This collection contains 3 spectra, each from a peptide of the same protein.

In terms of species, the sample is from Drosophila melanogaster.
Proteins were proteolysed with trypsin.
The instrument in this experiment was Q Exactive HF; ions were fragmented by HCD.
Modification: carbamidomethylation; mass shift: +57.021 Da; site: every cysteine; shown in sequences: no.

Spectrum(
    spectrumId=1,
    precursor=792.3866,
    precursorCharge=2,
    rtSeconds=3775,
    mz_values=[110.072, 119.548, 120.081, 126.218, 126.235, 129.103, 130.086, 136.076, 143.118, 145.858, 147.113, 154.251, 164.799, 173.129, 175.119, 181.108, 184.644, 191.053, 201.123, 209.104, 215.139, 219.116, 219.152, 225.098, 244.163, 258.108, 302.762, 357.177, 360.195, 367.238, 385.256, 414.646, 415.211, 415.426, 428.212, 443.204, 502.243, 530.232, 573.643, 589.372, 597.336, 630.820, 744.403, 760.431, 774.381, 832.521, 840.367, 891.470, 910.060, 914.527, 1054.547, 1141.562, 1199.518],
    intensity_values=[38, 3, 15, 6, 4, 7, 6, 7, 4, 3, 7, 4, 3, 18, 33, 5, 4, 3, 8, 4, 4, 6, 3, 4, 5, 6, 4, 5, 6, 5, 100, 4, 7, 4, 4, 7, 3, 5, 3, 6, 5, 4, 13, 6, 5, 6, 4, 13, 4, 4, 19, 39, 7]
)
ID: FSAHSYFFPDPLR [almost certain, 99%]
Peak assignments: 110.072 immonium H, 120.081 immonium F, 136.076 immonium Y, 175.119 y1, 181.108 internal AH-CO, 209.104 internal AH, 225.098 internal HS, 385.256 y3, 415.211 a4, 443.204 b4, 502.243 a5, 530.232 b5, 597.336 y5, 630.820 y10-H2O^2, 744.403 y6, 840.367 b7, 891.470 y7, 1054.547 y8, 1141.562 y9, 1199.518 b10

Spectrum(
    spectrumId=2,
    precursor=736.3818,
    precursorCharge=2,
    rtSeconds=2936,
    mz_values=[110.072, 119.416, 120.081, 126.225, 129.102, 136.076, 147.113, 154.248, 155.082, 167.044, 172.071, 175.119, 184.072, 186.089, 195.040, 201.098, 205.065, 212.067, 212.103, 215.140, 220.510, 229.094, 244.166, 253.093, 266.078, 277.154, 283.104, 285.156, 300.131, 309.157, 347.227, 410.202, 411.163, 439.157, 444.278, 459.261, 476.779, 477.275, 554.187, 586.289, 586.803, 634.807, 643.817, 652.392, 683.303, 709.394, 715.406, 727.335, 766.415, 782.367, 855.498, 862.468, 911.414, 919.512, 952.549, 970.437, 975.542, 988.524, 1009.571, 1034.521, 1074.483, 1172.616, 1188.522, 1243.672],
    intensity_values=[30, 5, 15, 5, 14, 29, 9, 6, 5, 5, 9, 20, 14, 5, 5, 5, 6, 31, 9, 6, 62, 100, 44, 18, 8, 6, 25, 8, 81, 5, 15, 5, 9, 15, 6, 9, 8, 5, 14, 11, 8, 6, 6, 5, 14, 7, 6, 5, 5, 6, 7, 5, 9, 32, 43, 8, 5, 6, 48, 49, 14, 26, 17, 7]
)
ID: NNAYGPPNTVSIPK [almost certain, 99%]
Peak assignments: 129.102 y1-H2O, 136.076 immonium Y, 147.113 y1, 155.082 internal GP, 186.089 internal NA, 201.098 a2, 212.067 b2-NH3, 212.103 internal PN, 229.094 b2, 244.166 y2, 283.104 b3-NH3, 300.131 b3, 309.157 internal PPN, 410.202 internal PPNT, 444.278 y4, 476.779 y9^2, 855.498 y8, 911.414 b9-H2O, 952.549 y9, 1009.571 y10, 1243.672 y12

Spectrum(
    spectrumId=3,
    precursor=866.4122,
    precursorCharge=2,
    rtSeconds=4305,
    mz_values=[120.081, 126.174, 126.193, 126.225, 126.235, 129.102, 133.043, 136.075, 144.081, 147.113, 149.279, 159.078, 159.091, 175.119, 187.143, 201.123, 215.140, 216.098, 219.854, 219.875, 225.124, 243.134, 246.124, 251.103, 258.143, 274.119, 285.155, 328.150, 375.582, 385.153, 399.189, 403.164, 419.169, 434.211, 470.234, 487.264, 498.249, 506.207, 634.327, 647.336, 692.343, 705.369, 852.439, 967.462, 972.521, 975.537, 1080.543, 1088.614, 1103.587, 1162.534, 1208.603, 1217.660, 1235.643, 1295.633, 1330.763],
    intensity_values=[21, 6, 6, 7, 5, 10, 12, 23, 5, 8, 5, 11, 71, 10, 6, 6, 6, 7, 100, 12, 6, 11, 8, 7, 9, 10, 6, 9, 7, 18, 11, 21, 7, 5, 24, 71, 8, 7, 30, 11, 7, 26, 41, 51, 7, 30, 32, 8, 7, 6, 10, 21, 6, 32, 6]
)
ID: YSWSQLDFAFPNTR [almost certain, 99%]
Peak assignments: 120.081 immonium F, 136.075 immonium Y, 159.091 immonium W, 175.119 y1, 216.098 internal SQ, 246.124 internal SW-CO, 251.103 b2, 274.119 internal SW, 419.169 b3-H2O, 470.234 y4-NH3, 487.264 y4, 506.207 b4-H2O, 634.327 y5, 705.369 y6, 852.439 y7, 967.462 y8, 1080.543 y9, 1208.603 y10, 1295.633 y11

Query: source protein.
Protein yellow (y, P09957).

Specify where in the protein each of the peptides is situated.
YSWSQLDFAFPNTR (29-42), FSAHSYFFPDPLR (220-232), NNAYGPPNTVSIPK (409-422).

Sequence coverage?
Sequence coverage: 41/541 residues, 8%.